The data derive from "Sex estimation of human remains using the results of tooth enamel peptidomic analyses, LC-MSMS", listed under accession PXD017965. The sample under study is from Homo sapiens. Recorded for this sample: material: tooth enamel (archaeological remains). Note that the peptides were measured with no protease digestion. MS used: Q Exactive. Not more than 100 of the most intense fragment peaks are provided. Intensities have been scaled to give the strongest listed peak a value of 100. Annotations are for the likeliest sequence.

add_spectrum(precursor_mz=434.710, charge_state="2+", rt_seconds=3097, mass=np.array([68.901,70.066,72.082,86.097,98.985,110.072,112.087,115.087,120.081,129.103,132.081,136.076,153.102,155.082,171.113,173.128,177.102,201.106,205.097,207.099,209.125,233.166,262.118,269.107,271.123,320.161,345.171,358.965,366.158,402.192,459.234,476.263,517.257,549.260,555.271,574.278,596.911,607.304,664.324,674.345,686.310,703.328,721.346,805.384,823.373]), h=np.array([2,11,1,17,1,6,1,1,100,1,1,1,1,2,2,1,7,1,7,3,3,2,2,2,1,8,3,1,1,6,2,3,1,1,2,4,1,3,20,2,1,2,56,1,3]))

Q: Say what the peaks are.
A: {"120.08": "immonium F", "721.35": "y7", "664.32": "y6", "70.07": "immonium P", "320.16": "y3", "205.10": "b2", "177.10": "a2", "402.19": "internal-GGMR", "345.17": "internal-GMR", "476.26": "y4", "607.30": "y5", "155.08": "internal-PG", "459.23": "y4-NH3", "262.12": "b3", "703.33": "b7", "686.31": "b7-NH3", "112.09": "immonium R-NH3", "549.26": "b5"}

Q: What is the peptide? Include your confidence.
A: FGGMRPGF
Match probability: 0.99

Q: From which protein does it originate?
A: Ameloblastin (AMBN, Q9NP70), residues 282 to 289.

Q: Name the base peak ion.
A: At m/z 120.081 the ion is immonium F, which denotes the immonium ion of phenylalanine.

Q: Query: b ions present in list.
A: b2, b3, b5 and b7.

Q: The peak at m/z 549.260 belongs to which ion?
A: The peak at m/z 549.260 is assigned to b5, which represents the first 5 residues (FGGMR), charge 1+.